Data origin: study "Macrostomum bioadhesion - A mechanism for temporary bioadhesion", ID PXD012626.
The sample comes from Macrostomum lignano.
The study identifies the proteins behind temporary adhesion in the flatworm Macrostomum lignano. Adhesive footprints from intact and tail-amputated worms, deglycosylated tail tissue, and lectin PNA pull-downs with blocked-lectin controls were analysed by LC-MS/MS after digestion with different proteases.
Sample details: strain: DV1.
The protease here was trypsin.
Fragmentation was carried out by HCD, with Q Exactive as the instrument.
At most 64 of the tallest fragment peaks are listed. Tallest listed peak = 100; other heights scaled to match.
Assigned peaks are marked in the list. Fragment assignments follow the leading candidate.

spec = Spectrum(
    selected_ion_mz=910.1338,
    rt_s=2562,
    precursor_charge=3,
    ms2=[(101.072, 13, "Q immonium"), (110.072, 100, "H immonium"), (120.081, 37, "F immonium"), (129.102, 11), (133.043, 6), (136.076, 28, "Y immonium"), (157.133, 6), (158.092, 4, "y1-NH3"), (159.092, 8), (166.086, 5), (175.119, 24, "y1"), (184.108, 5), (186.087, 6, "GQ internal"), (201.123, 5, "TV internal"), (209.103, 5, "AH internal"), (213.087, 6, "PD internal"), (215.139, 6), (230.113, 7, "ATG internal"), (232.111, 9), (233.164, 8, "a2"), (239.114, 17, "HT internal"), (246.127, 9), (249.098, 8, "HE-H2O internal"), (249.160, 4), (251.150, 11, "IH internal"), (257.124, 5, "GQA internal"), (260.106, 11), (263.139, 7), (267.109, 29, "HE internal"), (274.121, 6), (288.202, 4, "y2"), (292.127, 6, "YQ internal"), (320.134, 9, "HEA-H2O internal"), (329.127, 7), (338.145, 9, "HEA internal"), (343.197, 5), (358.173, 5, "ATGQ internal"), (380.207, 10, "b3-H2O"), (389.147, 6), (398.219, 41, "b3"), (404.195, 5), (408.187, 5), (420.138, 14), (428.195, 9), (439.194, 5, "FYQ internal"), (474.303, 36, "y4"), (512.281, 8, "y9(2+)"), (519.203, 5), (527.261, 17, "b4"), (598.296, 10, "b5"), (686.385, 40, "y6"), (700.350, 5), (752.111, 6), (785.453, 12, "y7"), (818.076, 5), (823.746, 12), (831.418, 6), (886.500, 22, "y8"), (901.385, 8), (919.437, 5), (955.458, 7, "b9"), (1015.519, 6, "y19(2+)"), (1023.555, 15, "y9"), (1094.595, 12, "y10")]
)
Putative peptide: FIHEATGQALAGFYQAHTVPDSVIR 0.99
Mods: none
Calculated mass: 2727.3769 Da
Intensity explained: 75%
Backbone bonds with an ion: 13 of 24
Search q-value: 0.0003
Observed mass: 2727.380 Da